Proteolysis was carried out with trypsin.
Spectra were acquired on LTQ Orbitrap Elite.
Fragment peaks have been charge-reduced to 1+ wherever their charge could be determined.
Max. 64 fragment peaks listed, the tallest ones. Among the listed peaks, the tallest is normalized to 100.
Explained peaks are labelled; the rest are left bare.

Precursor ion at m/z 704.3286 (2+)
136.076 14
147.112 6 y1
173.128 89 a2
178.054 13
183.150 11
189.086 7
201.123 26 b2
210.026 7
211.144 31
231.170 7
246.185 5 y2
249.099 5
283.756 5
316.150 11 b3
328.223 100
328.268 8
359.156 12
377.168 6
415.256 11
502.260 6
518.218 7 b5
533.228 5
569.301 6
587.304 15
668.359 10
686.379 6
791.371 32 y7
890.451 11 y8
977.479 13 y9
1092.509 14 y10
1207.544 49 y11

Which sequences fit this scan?
#1 SLDDSVDETEAVK (prob. 99%)

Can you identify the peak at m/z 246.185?
At m/z 246.185 the ion is y2, which denotes the last 2 residues (VK), charge 1+.

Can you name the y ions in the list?
y1, y2, y7, y8, y9, y10 and y11.

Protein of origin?
Serrate RNA effector molecule homolog (SRRT, Q9BXP5), residues 158 to 170.